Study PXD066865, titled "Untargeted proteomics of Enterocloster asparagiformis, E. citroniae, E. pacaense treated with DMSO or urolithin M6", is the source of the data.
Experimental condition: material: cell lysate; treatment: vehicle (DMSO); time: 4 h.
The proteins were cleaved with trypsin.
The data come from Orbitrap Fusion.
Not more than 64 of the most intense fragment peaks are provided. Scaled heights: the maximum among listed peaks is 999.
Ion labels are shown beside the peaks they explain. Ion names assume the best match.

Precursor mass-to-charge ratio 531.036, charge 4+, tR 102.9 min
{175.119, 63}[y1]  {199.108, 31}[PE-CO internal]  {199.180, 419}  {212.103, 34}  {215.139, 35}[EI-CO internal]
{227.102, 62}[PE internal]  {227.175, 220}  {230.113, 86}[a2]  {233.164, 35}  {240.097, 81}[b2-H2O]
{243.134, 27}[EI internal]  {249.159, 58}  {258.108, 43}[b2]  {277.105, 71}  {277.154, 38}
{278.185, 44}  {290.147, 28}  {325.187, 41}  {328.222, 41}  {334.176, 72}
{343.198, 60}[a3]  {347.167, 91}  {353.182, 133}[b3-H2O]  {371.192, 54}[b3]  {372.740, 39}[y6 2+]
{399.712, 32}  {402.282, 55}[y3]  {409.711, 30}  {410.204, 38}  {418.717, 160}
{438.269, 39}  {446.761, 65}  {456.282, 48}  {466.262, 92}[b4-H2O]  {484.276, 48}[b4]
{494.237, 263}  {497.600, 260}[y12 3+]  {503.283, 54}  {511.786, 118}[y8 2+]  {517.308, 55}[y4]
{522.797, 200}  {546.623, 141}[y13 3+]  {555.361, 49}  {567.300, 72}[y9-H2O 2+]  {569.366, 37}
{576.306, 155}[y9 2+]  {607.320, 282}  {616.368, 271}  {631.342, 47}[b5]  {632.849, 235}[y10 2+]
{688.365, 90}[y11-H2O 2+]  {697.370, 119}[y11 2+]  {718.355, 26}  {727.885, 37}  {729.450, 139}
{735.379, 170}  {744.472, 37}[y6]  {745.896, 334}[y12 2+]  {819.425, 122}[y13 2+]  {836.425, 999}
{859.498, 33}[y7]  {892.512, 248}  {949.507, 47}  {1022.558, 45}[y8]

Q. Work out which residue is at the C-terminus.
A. R = arginine.

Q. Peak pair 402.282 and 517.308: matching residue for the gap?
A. gap=115.026; residue=aspartate (D); residue mass=115.027

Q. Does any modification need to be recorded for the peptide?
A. Negative.

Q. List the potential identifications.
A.
  EQLIFPEIEYDKVDKVR, probability 0.99
Probably co-isolated: LITQLFGDR (2+, m/z 531.80): 227.175 [b2] | 290.147 [y2] | 328.222 [b3] | 347.167 [y3] | 456.282 [b4] | 494.237 [y4] | 569.366 [b5] | 607.320 [y5] | 735.379 [y6] | 836.425 [y7] | 949.507 [y8]